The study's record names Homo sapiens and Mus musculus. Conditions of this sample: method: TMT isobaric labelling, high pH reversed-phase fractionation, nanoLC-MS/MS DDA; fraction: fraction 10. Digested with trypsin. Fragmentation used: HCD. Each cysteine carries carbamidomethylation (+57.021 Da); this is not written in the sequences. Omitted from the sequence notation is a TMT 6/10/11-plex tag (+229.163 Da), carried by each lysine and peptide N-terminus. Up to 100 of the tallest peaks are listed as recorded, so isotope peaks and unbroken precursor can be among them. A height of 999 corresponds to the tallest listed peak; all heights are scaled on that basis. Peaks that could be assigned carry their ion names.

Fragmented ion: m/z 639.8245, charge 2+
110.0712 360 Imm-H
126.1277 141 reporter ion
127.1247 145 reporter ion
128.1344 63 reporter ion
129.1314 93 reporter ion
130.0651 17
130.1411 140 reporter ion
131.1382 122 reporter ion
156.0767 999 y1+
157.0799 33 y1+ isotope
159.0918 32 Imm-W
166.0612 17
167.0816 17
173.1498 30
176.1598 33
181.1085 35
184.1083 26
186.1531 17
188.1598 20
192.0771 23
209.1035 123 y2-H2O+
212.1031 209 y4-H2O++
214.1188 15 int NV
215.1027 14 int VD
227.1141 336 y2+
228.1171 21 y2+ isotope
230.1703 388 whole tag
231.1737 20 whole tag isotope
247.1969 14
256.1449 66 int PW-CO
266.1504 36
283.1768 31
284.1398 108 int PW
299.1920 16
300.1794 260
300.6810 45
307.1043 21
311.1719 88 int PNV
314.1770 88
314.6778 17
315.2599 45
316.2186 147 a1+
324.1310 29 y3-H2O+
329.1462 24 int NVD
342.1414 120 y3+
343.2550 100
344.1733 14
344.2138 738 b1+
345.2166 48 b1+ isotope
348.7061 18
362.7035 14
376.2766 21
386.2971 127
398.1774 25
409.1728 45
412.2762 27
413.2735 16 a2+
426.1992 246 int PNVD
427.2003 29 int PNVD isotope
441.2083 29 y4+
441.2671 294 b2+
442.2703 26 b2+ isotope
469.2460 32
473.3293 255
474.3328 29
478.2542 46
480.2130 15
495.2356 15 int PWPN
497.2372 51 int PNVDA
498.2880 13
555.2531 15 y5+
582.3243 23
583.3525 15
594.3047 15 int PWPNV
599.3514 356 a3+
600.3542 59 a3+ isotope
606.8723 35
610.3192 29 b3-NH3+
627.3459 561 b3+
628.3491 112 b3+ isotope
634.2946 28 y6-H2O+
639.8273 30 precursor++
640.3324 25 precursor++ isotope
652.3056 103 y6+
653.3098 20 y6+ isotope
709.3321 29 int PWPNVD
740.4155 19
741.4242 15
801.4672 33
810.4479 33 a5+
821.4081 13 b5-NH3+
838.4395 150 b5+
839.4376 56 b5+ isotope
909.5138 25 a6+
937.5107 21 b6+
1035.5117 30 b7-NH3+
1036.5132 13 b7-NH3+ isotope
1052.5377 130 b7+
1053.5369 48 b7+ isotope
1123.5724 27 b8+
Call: NPWPNVDAH (prob. 99%)
Formula: C55[13C]4H84N15[15N]O16 | Monoisotopic mass: 1277.6356 Da | Mass error: -0.9 ppm | Intensity explained: 81% | Bond coverage: 8 of 8 | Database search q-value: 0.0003 | Neutral mass: 1277.634 Da | Specificity: one end was not made by the enzyme